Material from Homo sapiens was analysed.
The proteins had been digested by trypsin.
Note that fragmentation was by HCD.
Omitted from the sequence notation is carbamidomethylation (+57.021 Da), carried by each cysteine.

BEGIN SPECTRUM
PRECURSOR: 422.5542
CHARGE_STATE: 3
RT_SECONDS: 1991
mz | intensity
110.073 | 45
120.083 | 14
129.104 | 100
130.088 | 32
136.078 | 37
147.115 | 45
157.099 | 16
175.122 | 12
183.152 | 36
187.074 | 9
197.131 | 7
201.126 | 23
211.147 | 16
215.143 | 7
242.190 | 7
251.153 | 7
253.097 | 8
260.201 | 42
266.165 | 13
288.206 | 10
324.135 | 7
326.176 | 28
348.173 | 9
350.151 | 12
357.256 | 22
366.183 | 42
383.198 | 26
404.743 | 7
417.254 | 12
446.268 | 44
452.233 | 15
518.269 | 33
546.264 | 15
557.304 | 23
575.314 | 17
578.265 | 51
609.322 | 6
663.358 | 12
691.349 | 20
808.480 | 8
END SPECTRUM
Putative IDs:
  DLHPDLEGQ[Deamidated]LK, 99%
Modifications: deamidation on Q9
Calculated monoisotopic mass: 1264.6299 Da
Precursor mass error: +8.6 ppm
Taxon: Homo sapiens
Stretches of unproven order: D1-H3, P4-D5, G8-Q9
Peak assignments:
110.073	imm H
129.104	y(1)-H2O
130.088	y(1)-NH3
147.115	y(1)
187.074	int. EG
201.126	a(2)
242.190	y(2)-H2O
251.153	int. LH
260.201	y(2)
326.176	int. PDL
348.173	b(3)-H2O
350.151	int. HPD
366.183	b(3)
446.268	y(4)
557.304	y(5)-H2O
575.314	y(5)
578.265	b(5)
663.358	a(6)
691.349	b(6)